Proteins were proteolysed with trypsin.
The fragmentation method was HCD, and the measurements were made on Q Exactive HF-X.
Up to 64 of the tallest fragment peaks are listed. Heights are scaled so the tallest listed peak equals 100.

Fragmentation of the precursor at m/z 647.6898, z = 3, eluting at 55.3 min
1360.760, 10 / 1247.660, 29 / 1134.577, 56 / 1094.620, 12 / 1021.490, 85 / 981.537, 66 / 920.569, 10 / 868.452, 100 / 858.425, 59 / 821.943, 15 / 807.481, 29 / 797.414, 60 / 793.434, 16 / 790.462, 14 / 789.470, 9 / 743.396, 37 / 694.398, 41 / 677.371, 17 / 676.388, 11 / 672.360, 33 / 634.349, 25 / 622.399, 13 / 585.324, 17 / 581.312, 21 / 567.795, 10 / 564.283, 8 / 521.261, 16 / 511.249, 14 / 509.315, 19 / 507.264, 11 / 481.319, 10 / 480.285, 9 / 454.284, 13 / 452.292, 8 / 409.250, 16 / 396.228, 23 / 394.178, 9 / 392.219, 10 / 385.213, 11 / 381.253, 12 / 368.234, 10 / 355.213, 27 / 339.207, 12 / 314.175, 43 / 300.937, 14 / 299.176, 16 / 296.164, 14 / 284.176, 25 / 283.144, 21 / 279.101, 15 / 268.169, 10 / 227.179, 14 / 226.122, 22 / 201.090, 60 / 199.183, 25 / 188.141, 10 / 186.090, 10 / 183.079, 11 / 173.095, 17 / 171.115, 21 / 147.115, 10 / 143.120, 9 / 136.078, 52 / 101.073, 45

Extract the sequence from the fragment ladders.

Since the precursor at m/z 647.6898 has charge 3+, its neutral mass is 1940.048 Da.

y ladder, starting at 19.018 for water plus a proton, read from the C-terminus:
y1 147.115: +128.097 = K
y2 284.176: +137.061 = H
y3 355.213: +71.037 = A
y4 454.284: +99.071 = V
y5 585.324: +131.040 = M
y6 672.360: +87.036 = S
y7 743.396: +71.036 = A
y8 858.425: +115.029 = D
y9 1021.490: +163.065 = Y
y10 1134.577: +113.087 = L/I
y11 1247.660: +113.083 = L/I
Gap from the last y ion to MH+: 693.39 = an unread stretch

Start at 1.007 (a proton) and follow the b series from the N-terminus:
b2 171.115: +170.108 = a gap that may be A + V, or G + L/I (this step gives no order)
b3 299.176: +128.061 = Q
b? 581.312: +282.136 = an unread stretch
b? 694.398: +113.086 = L/I
b? 807.481: +113.083 = L/I
b? 920.569: +113.088 = L/I

Together the steps give [gap 170.108]Q[gap 282.136]LLLYDASMVAHK, with each open stretch written as its mass. Read L as L or I.

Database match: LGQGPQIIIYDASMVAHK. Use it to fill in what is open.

The gap of 170.108 is LG, calculated 170.106.
The gap of 282.136 is GPQ, calculated 282.133.
Total: 1940.019 Da calculated, 1940.048 Da from the precursor.

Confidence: confident
Assigned peaks: y1 147.115, y2 284.176, y3 355.213, y4 454.284, y5 585.324, y6 672.360, y7 743.396, y8 858.425, y9 1021.490, y9^2+ 511.249, y10 1134.577, y10^2+ 567.795, y11 1247.660, y14^2+ 793.434, y15^2+ 821.943, b2 171.115, b3 299.176, b6 581.312, b7 694.398, b8 807.481, b9 920.569, b6-NH3 564.283, b7-H2O 676.388, b7-NH3 677.371, b8-H2O 789.470, b8-NH3 790.462, a2 143.120, internal-GQ 186.090, internal-II-CO 199.183, internal-PQ 226.122, internal-II 227.179, internal-YD 279.101, internal-QGP 283.144, internal-PQI 339.207, internal-GPQI 396.228, internal-PQII 452.292, Imm-Q 101.073, Imm-Y 136.078